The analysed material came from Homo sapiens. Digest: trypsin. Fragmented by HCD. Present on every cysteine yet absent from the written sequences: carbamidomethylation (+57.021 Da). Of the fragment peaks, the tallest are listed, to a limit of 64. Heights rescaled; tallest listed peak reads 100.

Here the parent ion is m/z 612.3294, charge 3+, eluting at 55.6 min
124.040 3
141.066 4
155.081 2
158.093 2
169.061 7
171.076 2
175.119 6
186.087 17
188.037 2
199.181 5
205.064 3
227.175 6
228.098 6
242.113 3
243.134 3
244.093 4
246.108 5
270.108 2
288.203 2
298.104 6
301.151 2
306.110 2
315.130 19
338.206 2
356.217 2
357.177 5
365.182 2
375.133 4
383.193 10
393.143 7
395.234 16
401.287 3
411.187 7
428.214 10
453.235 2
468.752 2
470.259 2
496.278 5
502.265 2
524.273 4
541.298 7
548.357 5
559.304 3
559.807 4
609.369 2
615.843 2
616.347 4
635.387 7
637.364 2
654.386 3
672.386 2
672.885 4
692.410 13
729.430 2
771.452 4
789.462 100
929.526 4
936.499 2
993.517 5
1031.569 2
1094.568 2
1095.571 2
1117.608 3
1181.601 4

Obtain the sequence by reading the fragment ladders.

The precursor is at m/z 612.3294, its charge is 3+, and its neutral mass is 1833.966 Da.

Here is the y series, read from the C-terminus and starting from water plus a proton (19.018):
y1 175.119: +156.101 = R
y2 288.203: +113.084 = L/I
y3 401.287: +113.084 = L/I
y4 548.357: +147.070 = F
y5 635.387: +87.030 = S
y6 692.410: +57.023 = G
y7 789.462: +97.052 = P
y8 936.499: +147.037 = M(+15.99)
y9 993.517: +57.018 = G
y10 1094.568: +101.051 = T
y11 1181.601: +87.033 = S
Gap from the last y ion to MH+: 653.37 = an unresolved gap

b ladder as read from the N-terminus, with a proton (1.007) as the base:
b2 186.087: +185.080 = a gap (could be A + N, or G + Q, in either order)
b3 315.130: +129.043 = E
b4 428.214: +113.084 = L/I
b5 541.298: +113.084 = L/I
b6 654.386: +113.088 = L/I

That gives [185.080]ELLLSTGM(ox)PGSFLLR; these steps do not settle the rest. Read L as L or I.

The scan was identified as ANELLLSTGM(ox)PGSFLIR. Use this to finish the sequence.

185.080 = AN (calculated 185.080)
The peptide's calculated mass is 1833.966 Da.

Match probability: 99%
Fragment annotation: 789.462: y7; 315.130: b3; 186.087: b2; 395.234: y7++; 692.410: y6; 428.214: b4; 541.298: b5; 393.143: int. STGM(ox); 169.061: b2-NH3; 411.187: b4-NH3; 635.387: y5; 227.175: int. LL; 175.119: y1; 298.104: b3-NH3; 228.098: int. STG-H2O; 357.177: int. NEL; 246.108: int. STG; 199.181: int. LL-CO; 548.357: y4; 993.517: y9; 929.526: y9-CH4SO; 771.452: y7-H2O; 524.273: b5-NH3; 1181.601: y11; 244.093: int. NE; 243.134: int. EL; 1117.608: y11-CH4SO; 654.386: b6; 205.064: int. GM(ox); 401.287: y3; 242.113: int. PGS; 158.093: a2; 1095.571: y10 isotope; 936.499: y8; 306.110: int. TGM(ox); 155.081: int. PG; 356.217: int. ELL; 502.265: int. PGSFL; 288.203: y2; 468.752: y8++; 1094.568: y10; 338.206: int. ELL-H2O; 470.259: int. NELL